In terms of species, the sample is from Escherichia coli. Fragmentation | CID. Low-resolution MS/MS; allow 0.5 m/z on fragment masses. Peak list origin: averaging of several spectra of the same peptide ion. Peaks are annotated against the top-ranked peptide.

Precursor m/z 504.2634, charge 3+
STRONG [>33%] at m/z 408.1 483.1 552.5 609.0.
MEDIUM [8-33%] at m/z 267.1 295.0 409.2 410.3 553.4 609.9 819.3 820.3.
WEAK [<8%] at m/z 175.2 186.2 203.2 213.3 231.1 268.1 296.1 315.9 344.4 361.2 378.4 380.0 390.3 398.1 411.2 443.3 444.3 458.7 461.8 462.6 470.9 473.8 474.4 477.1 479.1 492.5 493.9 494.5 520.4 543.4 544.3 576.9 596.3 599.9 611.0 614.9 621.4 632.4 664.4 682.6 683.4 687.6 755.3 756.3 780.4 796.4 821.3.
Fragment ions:
a2: 267.1
b2: 295.0
b3: 408.1
b3 isotope: 409.2
y7(2+): 410.3
y10(2+): 552.5
y11(2+): 609.0
y12(2+): 682.6
y7: 819.3
y7 isotope: 820.3
Proposed peptides:
1. M(+15.99)FIVGKPTIM(+15.99)GER (0.99)
Mods: oxidation on M1 and oxidation on M10; Elemental formula: C66H111N17O19S2; Cleavages seen: 4 of 12; From protein: Methionine aminopeptidase (map, P0AE18)